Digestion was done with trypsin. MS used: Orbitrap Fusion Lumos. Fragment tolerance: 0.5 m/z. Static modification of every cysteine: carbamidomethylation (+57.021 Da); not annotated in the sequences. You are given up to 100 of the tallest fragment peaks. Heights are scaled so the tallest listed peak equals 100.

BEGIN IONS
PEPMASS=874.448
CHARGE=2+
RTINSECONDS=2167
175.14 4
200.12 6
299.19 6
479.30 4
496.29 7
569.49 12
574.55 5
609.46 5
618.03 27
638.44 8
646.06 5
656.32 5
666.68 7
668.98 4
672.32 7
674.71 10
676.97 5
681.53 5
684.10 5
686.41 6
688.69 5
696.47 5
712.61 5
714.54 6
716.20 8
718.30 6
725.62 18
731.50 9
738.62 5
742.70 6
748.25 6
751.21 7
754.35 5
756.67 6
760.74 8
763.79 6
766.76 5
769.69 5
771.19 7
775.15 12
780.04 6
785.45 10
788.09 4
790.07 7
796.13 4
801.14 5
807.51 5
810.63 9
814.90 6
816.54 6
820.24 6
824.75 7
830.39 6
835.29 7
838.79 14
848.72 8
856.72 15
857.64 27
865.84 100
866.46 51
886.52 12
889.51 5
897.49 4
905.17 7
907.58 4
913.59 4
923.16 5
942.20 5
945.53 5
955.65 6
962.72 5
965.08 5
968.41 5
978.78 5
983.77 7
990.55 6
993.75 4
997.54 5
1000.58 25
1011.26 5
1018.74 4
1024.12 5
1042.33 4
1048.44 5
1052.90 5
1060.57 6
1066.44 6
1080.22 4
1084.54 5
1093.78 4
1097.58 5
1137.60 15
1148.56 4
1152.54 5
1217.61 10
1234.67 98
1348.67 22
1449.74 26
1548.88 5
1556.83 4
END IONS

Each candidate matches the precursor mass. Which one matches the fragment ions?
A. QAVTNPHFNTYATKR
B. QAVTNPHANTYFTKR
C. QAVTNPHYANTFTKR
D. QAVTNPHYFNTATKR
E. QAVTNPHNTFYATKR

(E)
Matching b and y ions: 17 for A, 17 for B, 17 for C, 16 for D and 19 for E.

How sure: almost certain
Labelled peaks: y_1 175.14, b_2 200.12, b_3 299.19, b_5-H2O 496.29, y_9²⁺ 569.49, y_10²⁺ 618.03, y_5 638.44, y_11²⁺ 674.71, y_12²⁺ 725.62, b_7-NH3 731.50, y_13²⁺ 775.15, y_6 785.45, y_14²⁺ 810.63, precursor-H2O²⁺ 865.84, y_7 886.52, b_9-H2O 945.53, y_8 1000.58, y_9 1137.60, y_10-NH3 1217.61, y_10 1234.67, y_11 1348.67, y_12 1449.74, y_13 1548.88, b_14-NH3 1556.83